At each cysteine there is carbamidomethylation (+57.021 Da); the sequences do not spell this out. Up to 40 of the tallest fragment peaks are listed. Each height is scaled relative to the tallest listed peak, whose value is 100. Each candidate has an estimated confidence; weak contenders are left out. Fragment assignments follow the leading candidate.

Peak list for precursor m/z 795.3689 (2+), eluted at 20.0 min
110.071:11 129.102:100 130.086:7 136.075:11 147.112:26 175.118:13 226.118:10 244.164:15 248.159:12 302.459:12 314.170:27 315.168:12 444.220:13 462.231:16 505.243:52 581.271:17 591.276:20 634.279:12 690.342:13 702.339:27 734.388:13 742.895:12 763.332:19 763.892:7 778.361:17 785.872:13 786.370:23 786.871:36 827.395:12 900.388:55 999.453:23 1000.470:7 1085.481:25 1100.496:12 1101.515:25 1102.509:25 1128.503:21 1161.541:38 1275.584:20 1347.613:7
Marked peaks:
  129.102 y1-H2O
  900.388 y7
  505.243 y4
  786.871 parent-H2O^2 iso1
  702.339 y11^2
  147.112 y1
  1085.481 b9
  786.370 parent-H2O^2
  999.453 y8
  1128.503 y9
  1275.584 y10
  591.276 b5
  763.332 y6
  462.231 b4
  690.342 b6
  444.220 b4-H2O
  248.159 y2
  315.168 b3
  634.279 y5
  827.395 b7
  110.071 imm(H)
  130.086 y1-NH3
Peptide: ADKFEVHEEPCTK - confident, 99%
Elemental formula: C68H104N18O24S; Theoretical neutral mass: 1588.7192 Da; Mass error: +2.6 ppm; Share of listed intensity explained: 66%; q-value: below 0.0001; Precursor neutral mass: 1588.723 Da

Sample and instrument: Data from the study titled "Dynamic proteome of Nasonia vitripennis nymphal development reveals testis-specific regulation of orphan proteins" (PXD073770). Sample source (organism): Nasonia vitripennis. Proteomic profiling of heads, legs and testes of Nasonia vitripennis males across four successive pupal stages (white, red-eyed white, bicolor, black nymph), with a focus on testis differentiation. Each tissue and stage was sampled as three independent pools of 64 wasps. Protein cleavage by trypsin. Spectrometer: Q Exactive HF.